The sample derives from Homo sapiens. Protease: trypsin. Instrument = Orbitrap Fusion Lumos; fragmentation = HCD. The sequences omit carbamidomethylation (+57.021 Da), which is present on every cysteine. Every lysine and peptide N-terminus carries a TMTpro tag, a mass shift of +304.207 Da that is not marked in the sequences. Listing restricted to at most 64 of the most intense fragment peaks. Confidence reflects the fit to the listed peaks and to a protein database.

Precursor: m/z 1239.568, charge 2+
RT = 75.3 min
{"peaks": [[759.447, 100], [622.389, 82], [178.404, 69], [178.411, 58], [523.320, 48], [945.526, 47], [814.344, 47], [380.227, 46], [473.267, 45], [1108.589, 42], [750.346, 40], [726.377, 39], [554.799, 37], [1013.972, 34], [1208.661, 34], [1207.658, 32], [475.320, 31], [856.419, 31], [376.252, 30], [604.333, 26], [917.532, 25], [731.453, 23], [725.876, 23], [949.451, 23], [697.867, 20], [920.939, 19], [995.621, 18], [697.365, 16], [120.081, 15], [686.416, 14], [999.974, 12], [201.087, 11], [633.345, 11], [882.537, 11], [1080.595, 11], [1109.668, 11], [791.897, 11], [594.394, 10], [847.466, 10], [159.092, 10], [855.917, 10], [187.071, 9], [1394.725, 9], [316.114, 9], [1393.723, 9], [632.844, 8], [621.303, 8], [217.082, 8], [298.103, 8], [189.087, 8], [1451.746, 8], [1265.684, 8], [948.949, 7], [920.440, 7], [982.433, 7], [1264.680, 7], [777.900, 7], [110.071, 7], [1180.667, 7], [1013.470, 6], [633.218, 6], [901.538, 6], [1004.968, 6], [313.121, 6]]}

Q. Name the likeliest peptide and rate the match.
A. AFVHWYVGEGMEEGEFSEA
Estimated confidence: 99%

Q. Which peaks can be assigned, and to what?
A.
759.447 → b4
622.389 → b3
523.320 → b2
945.526 → b5
1108.589 → b6
726.377 → b10^2 isotope
1208.661 → b7 isotope
1207.658 → b7
376.252 → b1
917.532 → a5
731.453 → a4
725.876 → b10^2
697.867 → b9^2 isotope
697.365 → b9^2
120.081 → imm F
201.087 → y2-H2O
1080.595 → a6
594.394 → a3
159.092 → imm W
855.917 → b12^2
1394.725 → b9 isotope
316.114 → internal EEG
1393.723 → b9
298.103 → internal EEG-H2O
1265.684 → b8 isotope
948.949 → b14^2
920.440 → b13^2
1264.680 → b8
110.071 → imm H
1013.470 → b15^2

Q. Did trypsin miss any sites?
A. Zero.